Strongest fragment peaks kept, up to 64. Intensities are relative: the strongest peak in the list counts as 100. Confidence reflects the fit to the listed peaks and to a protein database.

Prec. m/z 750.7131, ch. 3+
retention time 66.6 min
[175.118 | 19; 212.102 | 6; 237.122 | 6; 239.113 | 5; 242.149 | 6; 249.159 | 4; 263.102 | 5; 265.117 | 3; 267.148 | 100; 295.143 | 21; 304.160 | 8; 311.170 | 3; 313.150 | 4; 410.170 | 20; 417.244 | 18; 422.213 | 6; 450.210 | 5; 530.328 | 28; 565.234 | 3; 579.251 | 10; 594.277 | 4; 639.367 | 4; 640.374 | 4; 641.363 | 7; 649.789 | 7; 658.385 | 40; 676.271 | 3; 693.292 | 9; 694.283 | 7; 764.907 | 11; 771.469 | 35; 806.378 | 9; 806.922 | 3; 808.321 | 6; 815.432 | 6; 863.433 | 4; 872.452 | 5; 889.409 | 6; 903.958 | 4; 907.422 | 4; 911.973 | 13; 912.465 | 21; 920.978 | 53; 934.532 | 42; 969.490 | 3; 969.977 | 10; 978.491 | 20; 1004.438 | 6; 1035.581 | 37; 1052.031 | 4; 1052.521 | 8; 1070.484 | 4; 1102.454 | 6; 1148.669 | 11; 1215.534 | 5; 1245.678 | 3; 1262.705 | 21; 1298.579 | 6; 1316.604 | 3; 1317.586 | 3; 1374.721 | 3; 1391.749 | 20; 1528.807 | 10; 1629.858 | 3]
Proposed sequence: FFDPNTHENLTYLQLLER
P(correct): 0.99
PTMs: none; Elemental formula: C103H152N26O31; Calculated monoisotopic mass: 2249.1117 Da; Share of listed intensity explained: 88%; Backbone bonds with an ion: 17 of 17
Ions assigned:
- 175.118: y1
- 304.160: y2
- 417.244: y3
- 530.328: y4
- 658.385: y5
- 771.469: y6
- 934.532: y7
- 1035.581: y8
- 1148.669: y9
- 1262.705: y10
- 1391.749: y11
- 1528.807: y12
- 764.907: y12 2+
- 1629.858: y13
- 815.432: y13 2+
- 872.452: y14 2+
- 920.978: y15 2+
- 978.491: y16 2+
- 1052.031: y17 2+
- 295.143: b2
- 410.170: b3
- 1102.454: b9
- 1215.534: b10
- 640.374: y5-H2O
- 641.363: y5-NH3
- 1245.678: y10-NH3
- 1374.721: y11-NH3
- 806.922: y13-NH3 2+
- 911.973: y15-H2O 2+
- 912.465: y15-NH3 2+
- 969.490: y16-H2O 2+
- 969.977: y16-NH3 2+
- 1298.579: b11-H2O
- 649.789: b11-H2O 2+
- 267.148: a2
- 212.102: int. PN
- 237.122: int. TY-CO
- 239.113: int. TH
- 242.149: int. LQ
- 263.102: int. FD
- 265.117: int. TY
- 313.150: int. PNT
- 450.210: int. PNTH
- 579.251: int. PNTHE
- 693.292: int. PNTHEN

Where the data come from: The origin of the sample is Homo sapiens. The sample: strain: HCA2-hTert; material: primary fibroblasts; genotype: wild type; treatment: heavy SILAC labeling (13C6 Arg, 13C6 Lys); time: 4 days of labeling; medium: SILAC MEM with 15% dialyzed FBS; setting: confluent quiescent culture; fraction: 6. Tandem mass spectra were obtained by HCD.